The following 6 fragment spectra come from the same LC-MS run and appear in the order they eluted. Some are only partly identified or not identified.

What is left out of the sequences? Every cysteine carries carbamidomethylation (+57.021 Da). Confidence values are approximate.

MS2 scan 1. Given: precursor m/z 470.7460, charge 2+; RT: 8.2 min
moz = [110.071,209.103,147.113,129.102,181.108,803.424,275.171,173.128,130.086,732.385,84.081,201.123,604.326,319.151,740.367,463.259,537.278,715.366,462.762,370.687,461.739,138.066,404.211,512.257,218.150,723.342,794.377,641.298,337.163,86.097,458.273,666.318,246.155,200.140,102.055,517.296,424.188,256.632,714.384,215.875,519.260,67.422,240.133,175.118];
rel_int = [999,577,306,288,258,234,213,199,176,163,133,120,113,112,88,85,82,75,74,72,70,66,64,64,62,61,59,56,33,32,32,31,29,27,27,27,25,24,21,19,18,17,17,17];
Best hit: HAQSLEGAK, probability 99%
Peak annotations: 84.081 -> Imm-K-NH3, 86.097 -> Imm-L/I, 102.055 -> Imm-E, 110.071 -> Imm-H, 129.102 -> y1-H2O, 130.086 -> y1-NH3, 147.113 -> y1, 181.108 -> a2, 200.140 -> y2-H2O, 201.123 -> y2-NH3, 209.103 -> b2, 218.150 -> y2, 275.171 -> y3, 319.151 -> b3-H2O, 337.163 -> b3, 404.211 -> y4, 424.188 -> b4, 461.739 -> p-H2O++, 517.296 -> y5, 519.260 -> b5-H2O, 537.278 -> b5, 604.326 -> y6, 666.318 -> b6, 714.384 -> y7-H2O, 715.366 -> y7-NH3, 723.342 -> b7, 732.385 -> y7, 794.377 -> b8, 803.424 -> y8

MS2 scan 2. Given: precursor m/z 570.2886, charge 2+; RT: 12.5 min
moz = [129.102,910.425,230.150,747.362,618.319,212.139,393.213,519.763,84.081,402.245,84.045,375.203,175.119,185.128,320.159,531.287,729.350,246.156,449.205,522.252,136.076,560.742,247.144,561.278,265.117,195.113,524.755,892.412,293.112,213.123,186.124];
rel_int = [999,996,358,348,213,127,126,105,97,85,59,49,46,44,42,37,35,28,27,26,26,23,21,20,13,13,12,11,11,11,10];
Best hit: TKYESEGVAR, probability 99%
Peak annotations: 84.045 -> Imm-E-H2O, 84.081 -> Imm-K-NH3, 136.076 -> Imm-Y, 175.119 -> y1, 212.139 -> b2-H2O, 213.123 -> b2-NH3, 230.150 -> b2, 246.156 -> y2, 265.117 -> internal-YE-CO, 293.112 -> internal-YE, 375.203 -> b3-H2O, 393.213 -> b3, 402.245 -> y4, 519.763 -> y9++, 522.252 -> b4, 531.287 -> y5, 561.278 -> p-H2O++, 618.319 -> y6, 729.350 -> y7-H2O, 747.362 -> y7, 892.412 -> y8-H2O, 910.425 -> y8

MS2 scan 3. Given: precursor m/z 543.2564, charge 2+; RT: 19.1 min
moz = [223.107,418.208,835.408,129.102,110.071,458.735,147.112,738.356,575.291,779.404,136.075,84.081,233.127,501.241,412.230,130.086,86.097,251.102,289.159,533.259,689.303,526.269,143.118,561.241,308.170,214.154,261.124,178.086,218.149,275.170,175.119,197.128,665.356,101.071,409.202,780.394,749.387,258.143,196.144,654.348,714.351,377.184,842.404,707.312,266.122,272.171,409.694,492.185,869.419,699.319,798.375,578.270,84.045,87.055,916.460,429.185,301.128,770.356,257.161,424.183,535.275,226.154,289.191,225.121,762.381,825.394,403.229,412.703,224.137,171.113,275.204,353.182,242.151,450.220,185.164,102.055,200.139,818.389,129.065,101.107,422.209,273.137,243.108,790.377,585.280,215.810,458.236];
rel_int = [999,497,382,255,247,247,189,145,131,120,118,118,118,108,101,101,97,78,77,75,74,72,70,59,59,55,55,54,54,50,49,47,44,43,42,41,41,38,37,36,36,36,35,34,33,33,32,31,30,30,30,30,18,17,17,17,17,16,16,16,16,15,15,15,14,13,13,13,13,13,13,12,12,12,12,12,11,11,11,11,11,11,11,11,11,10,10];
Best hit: SYPYYHQK, probability 99%
Peak annotations: 84.045 -> Imm-Q-NH3, 84.081 -> Imm-K-NH3, 101.071 -> Imm-Q, 101.107 -> Imm-K, 110.071 -> Imm-H, 129.102 -> y1-H2O, 130.086 -> y1-NH3, 136.075 -> Imm-Y, 147.112 -> y1, 223.107 -> a2, 233.127 -> internal-YP-CO, 251.102 -> b2, 257.161 -> y2-H2O, 258.143 -> y2-NH3, 261.124 -> internal-YP, 266.122 -> internal-HQ, 275.170 -> y2, 301.128 -> internal-YH, 409.694 -> y6-NH3++, 412.230 -> y3, 418.208 -> y6++, 424.183 -> internal-YPY, 429.185 -> internal-YHQ, 561.241 -> internal-PYYH, 575.291 -> y4, 689.303 -> internal-PYYHQ, 738.356 -> y5, 818.389 -> y6-NH3, 835.408 -> y6
Probably mixed in: GIHNYVNAAK (2+), giving 171.113 -> b2, 218.149 -> y2, 308.170 -> b3, 403.229 -> y4, 585.280 -> b5, 665.356 -> y6, 779.404 -> y7, 869.419 -> b8, 916.460 -> y8

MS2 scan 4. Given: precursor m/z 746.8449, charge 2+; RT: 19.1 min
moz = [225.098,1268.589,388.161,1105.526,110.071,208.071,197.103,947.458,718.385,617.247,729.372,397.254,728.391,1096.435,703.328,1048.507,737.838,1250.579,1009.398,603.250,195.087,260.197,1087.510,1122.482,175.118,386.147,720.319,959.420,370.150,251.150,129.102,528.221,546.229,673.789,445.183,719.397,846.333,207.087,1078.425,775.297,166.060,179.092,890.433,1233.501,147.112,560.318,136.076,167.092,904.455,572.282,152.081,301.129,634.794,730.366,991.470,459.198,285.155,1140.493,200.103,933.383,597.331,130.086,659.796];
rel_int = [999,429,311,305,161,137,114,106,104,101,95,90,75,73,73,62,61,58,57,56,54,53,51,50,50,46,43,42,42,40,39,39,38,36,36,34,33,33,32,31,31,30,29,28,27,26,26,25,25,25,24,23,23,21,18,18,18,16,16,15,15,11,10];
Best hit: SHYGTGGDGTYHLK, probability 99%
Peak annotations: 110.071 -> Imm-H, 129.102 -> y1-H2O, 130.086 -> y1-NH3, 136.076 -> Imm-Y, 147.112 -> y1, 197.103 -> a2, 207.087 -> b2-H2O, 225.098 -> b2, 251.150 -> internal-HL, 260.197 -> y2, 301.129 -> internal-HY, 370.150 -> b3-H2O, 388.161 -> b3, 397.254 -> y3, 445.183 -> b4, 459.198 -> internal-HYGT, 528.221 -> b5-H2O, 546.229 -> b5, 560.318 -> y4, 603.250 -> b6, 617.247 -> b12++, 634.794 -> y12++, 673.789 -> b13++, 703.328 -> y13++, 718.385 -> y6, 737.838 -> p-H2O++, 775.297 -> b8, 890.433 -> y8, 947.458 -> y9, 1048.507 -> y10, 1078.425 -> b11-H2O, 1087.510 -> y11-H2O, 1096.435 -> b11, 1105.526 -> y11, 1233.501 -> b12, 1250.579 -> y12-H2O, 1268.589 -> y12

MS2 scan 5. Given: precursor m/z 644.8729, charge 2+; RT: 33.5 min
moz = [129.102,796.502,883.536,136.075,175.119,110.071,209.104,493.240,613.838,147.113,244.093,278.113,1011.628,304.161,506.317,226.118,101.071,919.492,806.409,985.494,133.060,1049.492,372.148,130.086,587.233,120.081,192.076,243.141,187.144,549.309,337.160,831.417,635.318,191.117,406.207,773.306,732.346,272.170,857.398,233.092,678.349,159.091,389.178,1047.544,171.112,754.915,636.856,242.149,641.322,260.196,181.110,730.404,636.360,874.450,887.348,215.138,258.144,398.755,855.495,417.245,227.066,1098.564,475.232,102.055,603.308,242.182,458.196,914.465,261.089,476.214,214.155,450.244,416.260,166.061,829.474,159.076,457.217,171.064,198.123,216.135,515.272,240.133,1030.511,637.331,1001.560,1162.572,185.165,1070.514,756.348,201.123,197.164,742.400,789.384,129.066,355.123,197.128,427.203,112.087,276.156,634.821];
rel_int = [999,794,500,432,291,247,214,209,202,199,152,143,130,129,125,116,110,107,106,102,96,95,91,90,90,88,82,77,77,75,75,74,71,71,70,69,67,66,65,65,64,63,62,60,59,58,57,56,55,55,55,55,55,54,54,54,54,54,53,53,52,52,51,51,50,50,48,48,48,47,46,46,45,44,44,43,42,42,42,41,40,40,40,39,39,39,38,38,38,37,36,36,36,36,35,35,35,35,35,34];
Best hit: YNKSPAQVLIR, probability 70%; YNKSPGQILLR, probability 30%
Peak annotations, taking the likeliest candidate: 101.071 -> Imm-Q, 112.087 -> Imm-R-NH3, 136.075 -> Imm-Y, 175.119 -> y1, 261.089 -> b2-NH3, 278.113 -> b2, 389.178 -> b3-NH3, 398.755 -> y7++, 406.207 -> b3, 475.232 -> b4-H2O, 476.214 -> b4-NH3, 493.240 -> b4, 506.317 -> y9++, 636.360 -> p-NH3++, 636.856 -> p-NH3++ M+1, 789.384 -> b7, 796.502 -> y7, 883.536 -> y8, 1011.628 -> y9
Probably mixed in: KLAM(ox)VEADLER (2+), giving 304.161 -> y2, 417.245 -> y3, 603.308 -> y5, 732.346 -> y6, 831.417 -> y7, 1049.492 -> y9, 1162.572 -> y10

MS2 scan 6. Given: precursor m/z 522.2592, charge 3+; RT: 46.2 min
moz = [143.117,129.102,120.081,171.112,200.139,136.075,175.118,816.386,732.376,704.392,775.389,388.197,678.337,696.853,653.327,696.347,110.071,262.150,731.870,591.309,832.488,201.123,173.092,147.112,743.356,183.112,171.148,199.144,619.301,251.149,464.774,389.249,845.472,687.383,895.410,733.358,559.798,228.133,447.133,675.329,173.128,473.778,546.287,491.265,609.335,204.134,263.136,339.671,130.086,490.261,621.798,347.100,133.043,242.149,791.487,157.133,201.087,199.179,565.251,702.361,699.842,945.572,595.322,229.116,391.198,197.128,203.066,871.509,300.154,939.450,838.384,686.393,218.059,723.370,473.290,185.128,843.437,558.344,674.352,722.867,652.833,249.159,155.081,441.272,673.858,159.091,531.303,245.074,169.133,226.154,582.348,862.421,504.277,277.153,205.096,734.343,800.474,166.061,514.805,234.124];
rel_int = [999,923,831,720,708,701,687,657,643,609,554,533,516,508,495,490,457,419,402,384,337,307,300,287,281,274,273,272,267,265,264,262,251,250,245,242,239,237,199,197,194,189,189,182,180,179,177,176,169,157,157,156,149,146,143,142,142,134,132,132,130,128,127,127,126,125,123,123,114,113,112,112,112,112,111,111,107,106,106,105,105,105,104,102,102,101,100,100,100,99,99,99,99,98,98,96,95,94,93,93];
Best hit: MKDSQLSPPCFVR, probability 90%
Peak annotations: 120.081 -> Imm-F, 133.043 -> Imm-C(cam), 175.118 -> y1, 339.671 -> y5++, 388.197 -> y6++, 678.337 -> y5, 775.389 -> y6, 862.421 -> y7

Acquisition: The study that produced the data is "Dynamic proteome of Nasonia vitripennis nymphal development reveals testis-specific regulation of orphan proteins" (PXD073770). The sample originates from Nasonia vitripennis. Peptides were produced with trypsin as the protease. Spectrometer: Q Exactive HF.